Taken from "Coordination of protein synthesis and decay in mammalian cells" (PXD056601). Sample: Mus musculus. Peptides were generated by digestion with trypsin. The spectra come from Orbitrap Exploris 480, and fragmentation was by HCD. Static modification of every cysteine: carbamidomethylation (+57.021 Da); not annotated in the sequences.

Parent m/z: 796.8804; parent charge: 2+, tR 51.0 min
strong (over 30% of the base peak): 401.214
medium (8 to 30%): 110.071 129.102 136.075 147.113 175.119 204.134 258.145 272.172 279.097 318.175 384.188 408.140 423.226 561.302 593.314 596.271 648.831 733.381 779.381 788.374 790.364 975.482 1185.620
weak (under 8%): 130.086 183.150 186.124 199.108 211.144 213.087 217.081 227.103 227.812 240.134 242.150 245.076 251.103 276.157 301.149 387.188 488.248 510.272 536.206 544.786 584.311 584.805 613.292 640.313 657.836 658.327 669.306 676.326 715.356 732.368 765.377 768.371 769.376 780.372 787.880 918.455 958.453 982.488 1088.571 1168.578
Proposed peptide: YDEPLGKNDGSVNGK
P(correct): 0.99
Close rivals: none
Modified residues: none; Calculated monoisotopic mass: 1591.7478 Da; Precursor mass error: -1.0 ppm; Share of listed intensity explained: 51%; Backbone bonds with an ion: 12 of 14; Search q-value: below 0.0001; Protein: Tubulin-folding cofactor B (Tbcb, Q9D1E6); Residues: 197-211; Species: Mus musculus; Order not shown by the fragments: G10-V12
Fragment ions:
mz,ion
147.11,y1
204.13,y2
318.18,y3
561.30,y6
676.33,y7
790.36,y8
918.46,y9
975.48,y10
488.25,y10²⁺
1088.57,y11
544.79,y11²⁺
1185.62,y12
593.31,y12²⁺
657.84,y13²⁺
715.36,y14²⁺
279.10,b2
408.14,b3
129.10,y1-H2O
130.09,y1-NH3
186.12,y2-H2O
301.15,y3-NH3
958.45,y10-NH3
584.31,y12-H2O²⁺
584.81,y12-NH3²⁺
648.83,y13-H2O²⁺
251.10,a2
787.88,precursor-H2O²⁺
788.37,precursor-NH3²⁺
183.15,int(PL-CO)
199.11,int(EP-CO)
211.14,int(PL)
217.08,int(DE-CO)
227.10,int(EP)
245.08,int(DE)
136.08,immonium Y